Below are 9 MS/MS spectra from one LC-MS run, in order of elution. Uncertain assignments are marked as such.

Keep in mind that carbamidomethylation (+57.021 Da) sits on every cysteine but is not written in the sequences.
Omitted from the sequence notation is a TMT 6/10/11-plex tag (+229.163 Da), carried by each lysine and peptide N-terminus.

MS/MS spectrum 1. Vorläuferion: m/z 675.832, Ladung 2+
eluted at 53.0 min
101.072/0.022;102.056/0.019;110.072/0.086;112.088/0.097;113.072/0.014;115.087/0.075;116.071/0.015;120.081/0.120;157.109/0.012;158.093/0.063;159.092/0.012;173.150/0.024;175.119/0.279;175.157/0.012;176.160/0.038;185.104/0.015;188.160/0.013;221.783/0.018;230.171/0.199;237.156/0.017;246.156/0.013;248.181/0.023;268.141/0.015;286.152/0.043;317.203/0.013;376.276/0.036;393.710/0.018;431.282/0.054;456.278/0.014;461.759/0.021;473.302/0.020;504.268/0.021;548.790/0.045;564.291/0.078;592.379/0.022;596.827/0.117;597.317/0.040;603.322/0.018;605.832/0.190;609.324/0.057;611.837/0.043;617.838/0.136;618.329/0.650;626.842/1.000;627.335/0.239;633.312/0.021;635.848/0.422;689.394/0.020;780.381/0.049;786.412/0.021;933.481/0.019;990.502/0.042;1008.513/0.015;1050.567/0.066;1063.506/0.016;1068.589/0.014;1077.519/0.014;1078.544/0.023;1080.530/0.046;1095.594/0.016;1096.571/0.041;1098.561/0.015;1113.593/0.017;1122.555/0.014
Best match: SRFS[Phospho]GGFGAR (confidence 99%)
PTMs: phosphorylation on S4 | Cleavages seen: 5 of 9
Assignments:
ion	m/z
imm(R-NH3)	112.088
imm(F)	120.081
y(1)-H2O	157.109
y(1)-NH3	158.093
y(1)	175.119
intact tag	230.171
y(2)	246.156
y(3)-NH3	286.152
b(1)	317.203
b(2)-NH3	456.278
b(2)	473.302
b(8)-H3PO4^2	504.268
y(6)	564.291
a(3)	592.379
p-H3PO4^2	626.842
y(7)-H3PO4	633.312
b(4)-H3PO4	689.394
y(8)-H3PO4	780.381

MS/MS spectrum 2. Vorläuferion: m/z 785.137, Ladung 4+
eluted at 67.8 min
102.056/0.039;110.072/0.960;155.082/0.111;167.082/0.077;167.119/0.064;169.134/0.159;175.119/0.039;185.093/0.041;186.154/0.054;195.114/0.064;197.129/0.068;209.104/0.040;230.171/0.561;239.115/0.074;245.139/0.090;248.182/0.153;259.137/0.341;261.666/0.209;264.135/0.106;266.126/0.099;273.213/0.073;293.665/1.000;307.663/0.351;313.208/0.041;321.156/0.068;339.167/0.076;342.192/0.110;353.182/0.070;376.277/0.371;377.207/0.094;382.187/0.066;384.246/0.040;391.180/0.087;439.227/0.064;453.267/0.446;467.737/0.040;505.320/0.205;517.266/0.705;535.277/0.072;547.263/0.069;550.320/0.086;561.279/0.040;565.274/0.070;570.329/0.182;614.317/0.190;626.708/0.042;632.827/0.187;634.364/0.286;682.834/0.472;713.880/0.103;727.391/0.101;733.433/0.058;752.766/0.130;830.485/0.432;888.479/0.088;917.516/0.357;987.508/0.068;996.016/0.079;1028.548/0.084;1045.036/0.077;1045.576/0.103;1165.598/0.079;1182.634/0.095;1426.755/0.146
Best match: M[Oxidation]AS[Phospho]PPPSGPPSAAHTPFHQSPVEEK (confidence 98%)
PTMs: oxidation on M1 and phosphorylation on S3 | Cleavages seen: 11 of 24 | Source protein: Microtubule-associated protein 1A (Map1a, Q9QYR6) | Location: 989-1013
Assignments:
ion	m/z
imm(E)	102.056
imm(H)	110.072
GP internal	155.082
PS-H2O internal	167.082
PP-CO internal	167.119
PV-CO internal	169.134
PS internal	185.093
PP internal	195.114
PV internal	197.129
AH internal	209.104
intact tag	230.171
HT internal	239.115
HQ internal	266.126
PPSG internal	339.167
PPSA internal	353.182
y(1)	376.277
b(1)	377.207
PFH internal	382.187
b(2)-CH4SO	384.246
y(2)	505.320
b(3)-H3PO4	517.266
PPSAAH internal	561.279
PSAAHT internal	565.274
b(4)-H3PO4	614.317
y(3)	634.364
y(10)^2	713.880
y(4)	733.433
y(5)	830.485
y(6)	917.516
y(16)-NH3^2	987.508
y(16)^2	996.016
y(7)-NH3	1028.548
y(7)	1045.576
y(8)-NH3	1165.598
y(8)	1182.634
y(10)	1426.755

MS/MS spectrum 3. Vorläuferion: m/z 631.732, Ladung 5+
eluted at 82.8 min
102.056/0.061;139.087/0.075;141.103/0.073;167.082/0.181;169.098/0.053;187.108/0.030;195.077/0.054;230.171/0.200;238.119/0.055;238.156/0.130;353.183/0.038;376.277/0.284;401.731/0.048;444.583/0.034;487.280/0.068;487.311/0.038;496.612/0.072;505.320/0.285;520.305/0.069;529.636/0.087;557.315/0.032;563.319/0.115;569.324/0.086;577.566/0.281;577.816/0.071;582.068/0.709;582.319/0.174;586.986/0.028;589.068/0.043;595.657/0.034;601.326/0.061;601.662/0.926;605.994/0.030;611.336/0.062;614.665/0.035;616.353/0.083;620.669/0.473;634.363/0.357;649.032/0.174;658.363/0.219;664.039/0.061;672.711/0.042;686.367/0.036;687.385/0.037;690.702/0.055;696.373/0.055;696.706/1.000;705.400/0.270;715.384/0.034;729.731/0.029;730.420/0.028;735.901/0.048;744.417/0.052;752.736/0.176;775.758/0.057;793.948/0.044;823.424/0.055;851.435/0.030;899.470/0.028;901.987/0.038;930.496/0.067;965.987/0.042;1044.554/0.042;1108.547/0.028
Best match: GSGREEEKGVVTNGLDVS[Phospho]PAEEK (confidence 85%); alternatively GSGREEEKGVVT[Phospho]NGLDVSPAEEK (confidence 10%)
PTMs: phosphorylation on S18 | Cleavages seen: 10 of 22 | Source protein: Neurofilament medium polypeptide (Nefm, P08553) | Location: 752-774
Assignments, assuming the first:
ion	m/z
imm(E)	102.056
intact tag	230.171
y(1)	376.277
y(5)^2	401.731
b(8)^3	444.583
y(2)-H2O	487.311
b(10)^3	496.612
y(2)	505.320
b(11)^3	529.636
b(12)^3	563.319
y(3)-H2O	616.353
y(3)	634.363
b(9)-NH3^2	686.367
y(4)-H2O	687.385
b(16)^3	696.373
y(4)	705.400
b(10)-NH3^2	735.901
b(10)^2	744.417
b(11)^2	793.948

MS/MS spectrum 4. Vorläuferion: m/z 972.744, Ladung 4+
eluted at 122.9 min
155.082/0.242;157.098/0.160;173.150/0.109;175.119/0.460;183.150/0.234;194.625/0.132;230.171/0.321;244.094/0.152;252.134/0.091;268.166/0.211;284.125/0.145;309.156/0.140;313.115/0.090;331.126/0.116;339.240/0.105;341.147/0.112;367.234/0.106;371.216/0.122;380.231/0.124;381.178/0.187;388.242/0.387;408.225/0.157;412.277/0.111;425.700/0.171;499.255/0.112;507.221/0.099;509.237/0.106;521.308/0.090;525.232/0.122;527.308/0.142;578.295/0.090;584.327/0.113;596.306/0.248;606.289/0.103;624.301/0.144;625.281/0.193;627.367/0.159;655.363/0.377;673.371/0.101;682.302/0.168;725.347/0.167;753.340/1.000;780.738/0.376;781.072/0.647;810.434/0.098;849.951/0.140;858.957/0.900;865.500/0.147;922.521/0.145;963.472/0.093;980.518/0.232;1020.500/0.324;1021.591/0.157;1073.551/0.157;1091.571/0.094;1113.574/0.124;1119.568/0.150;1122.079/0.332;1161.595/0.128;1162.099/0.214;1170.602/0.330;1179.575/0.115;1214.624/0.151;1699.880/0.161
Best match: S[Phospho]LDGAPIGVVDQSPPGEGSVPGPGVISYTTIQDGRR (confidence 90%)
PTMs: phosphorylation on S1 | Cleavages seen: 14 of 35 | Source protein: Band 4.1-like protein 2 (Epb41l2, O70318) | Location: 543-578
Assignments:
ion	m/z
PG internal	155.082
GV internal	157.098
y(1)	175.119
y(3)^2	194.625
intact tag	230.171
DQ internal	244.094
PPG internal	252.134
PIG internal	268.166
PGE internal	284.125
PGPG internal	309.156
DQS-H2O internal	313.115
DQS internal	331.126
DGAP internal	341.147
PIGV internal	367.234
y(3)-NH3	371.216
PPGE internal	381.178
y(3)	388.242
PGPGV internal	408.225
b(2)-H3PO4	412.277
PGPGVI internal	521.308
PPGEGS internal	525.232
b(3)-H3PO4	527.308
b(4)-H3PO4	584.327
b(3)	625.281
b(5)-H3PO4	655.363
b(4)	682.302
a(5)	725.347
b(5)	753.340
y(23)^3	780.738
y(23)^3 13C	781.072
y(15)^2	810.434
y(16)-H2O^2	849.951
y(16)^2	858.957
b(7)-H3PO4	865.500
b(8)-H3PO4	922.521
b(7)	963.472
y(19)^2	980.518
b(8)	1020.500
b(9)-H3PO4	1021.591
y(21)^2	1073.551
y(9)-H2O	1091.571
b(9)	1119.568
y(22)^2	1122.079
y(23)-H2O^2	1161.595
y(23)-NH3^2	1162.099
y(23)^2	1170.602
y(10)-NH3	1179.575
y(16)-NH3	1699.880

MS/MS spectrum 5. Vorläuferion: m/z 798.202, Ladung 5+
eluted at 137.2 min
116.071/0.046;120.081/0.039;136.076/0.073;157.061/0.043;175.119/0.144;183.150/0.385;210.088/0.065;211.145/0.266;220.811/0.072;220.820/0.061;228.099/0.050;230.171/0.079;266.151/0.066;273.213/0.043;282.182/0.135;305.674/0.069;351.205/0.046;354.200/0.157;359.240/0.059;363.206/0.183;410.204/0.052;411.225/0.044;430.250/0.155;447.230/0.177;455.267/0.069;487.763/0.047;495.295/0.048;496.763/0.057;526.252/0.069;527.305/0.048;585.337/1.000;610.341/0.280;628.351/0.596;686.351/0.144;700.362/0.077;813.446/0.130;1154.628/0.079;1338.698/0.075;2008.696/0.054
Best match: AEPTPLASSAPPAGSLYSS[Phospho]PVNSSAPLAEDIDPELAR (confidence 35%); alternatively AEPTPLASSAPPAGSLYSSPVNSS[Phospho]APLAEDIDPELAR (confidence 15%); alternatively AEPTPLASSAPPAGSLY[Phospho]SSPVNSSAPLAEDIDPELAR (confidence 10%); alternatively AEPTPLASSAPPAGS[Phospho]LYSSPVNSSAPLAEDIDPELAR (confidence 10%); alternatively anything else (confidence 30%)
Assignments, assuming the first:
ion	m/z
imm(Y)	136.076
y(1)	175.119
PL-CO internal	183.150
PL internal	211.145
intact tag	230.171
APP internal	266.151
a(1)	273.213
PLA internal	282.182
y(3)	359.240
PPAGS internal	410.204
PLAE internal	411.225
b(2)	430.250
PLAED internal	526.252
b(3)	527.305
y(5)	585.337
b(4)-H2O	610.341
b(4)	628.351
y(6)	700.362
y(7)	813.446
b(10)	1154.628
y(12)	1338.698

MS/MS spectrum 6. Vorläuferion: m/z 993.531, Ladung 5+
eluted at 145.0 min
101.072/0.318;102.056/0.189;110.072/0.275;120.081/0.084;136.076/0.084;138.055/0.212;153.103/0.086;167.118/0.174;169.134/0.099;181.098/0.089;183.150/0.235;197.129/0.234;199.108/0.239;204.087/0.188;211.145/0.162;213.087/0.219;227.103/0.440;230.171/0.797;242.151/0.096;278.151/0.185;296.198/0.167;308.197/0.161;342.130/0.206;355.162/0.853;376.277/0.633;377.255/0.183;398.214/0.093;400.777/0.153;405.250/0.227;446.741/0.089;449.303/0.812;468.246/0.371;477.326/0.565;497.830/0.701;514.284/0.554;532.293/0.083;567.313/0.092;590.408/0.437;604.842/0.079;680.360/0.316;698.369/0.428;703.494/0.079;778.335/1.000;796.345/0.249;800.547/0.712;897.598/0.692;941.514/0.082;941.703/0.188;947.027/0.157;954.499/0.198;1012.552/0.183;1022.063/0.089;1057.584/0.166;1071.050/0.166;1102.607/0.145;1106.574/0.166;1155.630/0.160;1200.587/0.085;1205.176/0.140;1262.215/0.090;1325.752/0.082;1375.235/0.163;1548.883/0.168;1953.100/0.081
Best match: SQS[Phospho]PSPPPLPEDLEKAPVVLQPEQIVSEEET[Phospho]PPPLLTK (confidence 50%); alternatively SQS[Phospho]PSPPPLPEDLEKAPVVLQPEQIVS[Phospho]EEETPPPLLTK (confidence 20%); alternatively SQSPS[Phospho]PPPLPEDLEKAPVVLQPEQIVSEEET[Phospho]PPPLLTK (confidence 10%); alternatively SQSPS[Phospho]PPPLPEDLEKAPVVLQPEQIVS[Phospho]EEETPPPLLTK (confidence 5%); alternatively anything else (confidence 15%)
Source protein: Apoptotic chromatin condensation inducer in the nucleus (Acin1, Q9JIX8) | Location: 387-424
Assignments, assuming the first:
ion	m/z
imm(Q)	101.072
imm(E)	102.056
PV-CO internal	169.134
PL-CO internal	183.150
PV internal	197.129
PE-CO internal	199.108
PL internal	211.145
PE internal	227.103
intact tag	230.171
LQ internal	242.151
PVV internal	296.198
PPL internal	308.197
PED internal	342.130
QPE internal	355.162
y(1)	376.277
y(5)^2	400.777
PPPL internal	405.250
y(6)^2	449.303
LQPE internal	468.246
y(2)	477.326
y(7)^2	497.830
b(3)-H3PO4	514.284
PEQIV internal	567.313
y(3)	590.408
b(5)-H3PO4	698.369
y(4)	703.494
b(5)-H2O	778.335
b(5)	796.345
y(5)	800.547
y(6)	897.598
PEDLEK internal	941.514
b(15)-H3PO4^2	1022.063
b(16)-H3PO4^2	1057.584
b(15)^2	1071.050
b(9)-H3PO4	1102.607
b(16)^2	1106.574
b(9)	1200.587
b(19)-H3PO4^2	1205.176
b(21)-H3PO4^2	1325.752

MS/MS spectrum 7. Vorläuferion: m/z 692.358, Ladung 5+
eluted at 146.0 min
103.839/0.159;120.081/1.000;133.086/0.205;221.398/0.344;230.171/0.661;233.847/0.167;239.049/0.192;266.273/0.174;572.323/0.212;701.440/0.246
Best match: NIDQS[Phospho]EFEGFSFVNSEFLKPEVK (confidence 30%); alternatively NIDQSEFEGFS[Phospho]FVNSEFLKPEVK (confidence 15%); alternatively NIDQSEFEGFSFVNS[Phospho]EFLKPEVK (confidence 15%); alternatively anything else (confidence 40%)
Assignments, assuming the first:
ion	m/z
imm(F)	120.081
intact tag	230.171
b(3)	572.323
y(4)	701.440

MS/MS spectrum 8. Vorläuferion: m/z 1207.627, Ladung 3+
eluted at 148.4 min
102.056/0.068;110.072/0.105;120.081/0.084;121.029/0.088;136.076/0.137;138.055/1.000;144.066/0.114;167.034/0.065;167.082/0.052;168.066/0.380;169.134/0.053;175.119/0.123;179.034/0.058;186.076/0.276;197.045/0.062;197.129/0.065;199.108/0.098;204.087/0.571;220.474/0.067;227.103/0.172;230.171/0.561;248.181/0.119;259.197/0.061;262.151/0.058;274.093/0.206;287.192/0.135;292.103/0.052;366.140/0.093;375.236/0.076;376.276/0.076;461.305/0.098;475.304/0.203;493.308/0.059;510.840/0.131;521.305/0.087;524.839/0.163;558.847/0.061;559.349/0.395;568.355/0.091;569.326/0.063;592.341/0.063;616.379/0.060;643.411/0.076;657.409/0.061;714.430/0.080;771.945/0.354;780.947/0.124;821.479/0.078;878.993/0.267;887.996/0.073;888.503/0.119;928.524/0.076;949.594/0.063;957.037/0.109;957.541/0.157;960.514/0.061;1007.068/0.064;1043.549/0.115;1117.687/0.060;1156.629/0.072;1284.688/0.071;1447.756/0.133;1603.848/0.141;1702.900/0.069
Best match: GPHAKVS[Phospho]PVNDVDVGVYQLM[Oxidation]QSEQLLSR (confidence 99%)
PTMs: phosphorylation on S7 and oxidation on M20 | Cleavages seen: 10 of 27 | Source protein: Charged multivesicular body protein 7 (Chmp7, Q8R1T1) | Location: 226-253
Assignments:
ion	m/z
imm(E)	102.056
imm(H)	110.072
imm(Y)	136.076
y(1)	175.119
intact tag	230.171
a(1)	259.197
y(2)	262.151
b(1)	287.192
y(3)	375.236
b(5)^2	475.304
a(3)	493.308
b(3)	521.305
b(6)^2	524.839
b(7)-H3PO4^2	559.349
b(4)	592.341
y(5)	616.379
b(9)-H3PO4^2	657.409
b(10)-H3PO4^2	714.430
b(11)-H3PO4^2	771.945
b(12)-H3PO4^2	821.479
b(13)-H3PO4^2	878.993
b(14)-H3PO4^2	928.524
b(5)	949.594
b(15)-H3PO4^2	957.037
b(15)-H3PO4^2 13C	957.541
y(8)	960.514
y(9)-CH4SO	1043.549
b(7)-H3PO4	1117.687
y(10)-CH4SO	1156.629
y(11)-CH4SO	1284.688
y(12)-CH4SO	1447.756
y(14)-CH4SO	1603.848

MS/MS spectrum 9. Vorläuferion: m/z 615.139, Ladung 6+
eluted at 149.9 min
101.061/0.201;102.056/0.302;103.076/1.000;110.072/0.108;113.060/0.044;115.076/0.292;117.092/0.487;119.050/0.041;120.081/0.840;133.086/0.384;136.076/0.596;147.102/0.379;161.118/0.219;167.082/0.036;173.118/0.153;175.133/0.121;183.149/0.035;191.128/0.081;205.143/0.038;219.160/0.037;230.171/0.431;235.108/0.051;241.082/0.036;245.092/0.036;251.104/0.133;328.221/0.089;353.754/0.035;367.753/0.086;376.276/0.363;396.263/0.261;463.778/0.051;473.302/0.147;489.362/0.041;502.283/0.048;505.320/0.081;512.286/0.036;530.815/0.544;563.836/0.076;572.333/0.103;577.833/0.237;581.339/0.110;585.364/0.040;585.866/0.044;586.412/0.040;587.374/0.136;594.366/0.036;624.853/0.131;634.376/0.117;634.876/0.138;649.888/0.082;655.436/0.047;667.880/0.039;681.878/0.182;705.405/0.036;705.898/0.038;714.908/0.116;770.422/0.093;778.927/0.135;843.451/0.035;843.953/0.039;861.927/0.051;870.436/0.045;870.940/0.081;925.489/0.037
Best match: FKGPGDTSNFDDYEEEEIRVS[Phospho]INEK (confidence 98%)
PTMs: phosphorylation on S21 | Cleavages seen: 10 of 24 | Source protein: cAMP-dependent protein kinase catalytic subunit alpha (Prkaca, P05132) | Location: 319-343
Assignments:
ion	m/z
imm(E)	102.056
imm(F)	120.081
imm(Y)	136.076
intact tag	230.171
b(2)^2	367.753
y(1)	376.276
b(3)^2	396.263
b(5)^2	473.302
y(2)	505.320
b(6)^2	530.815
b(7)-H2O^2	572.333
b(7)^2	581.339
y(8)-H3PO4^2	585.364
y(8)-H3PO4^2 13C	585.866
b(8)^2	624.853
y(9)-H3PO4^2	649.888
b(9)^2	681.878
y(11)-H3PO4^2	778.927
y(12)-H3PO4^2	843.451
y(12)-H3PO4^2 13C	843.953
b(12)-NH3^2	861.927
b(12)^2	870.436
b(12)^2 13C	870.940

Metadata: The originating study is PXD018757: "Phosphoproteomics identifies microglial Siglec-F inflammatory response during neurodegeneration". The sample material stems from Mus musculus. Conditions of this sample: method: TMT labelled, phosphopeptide enrichment, LC-MS/MS. Protease for the digest: trypsin. Which fragmentation method? HCD.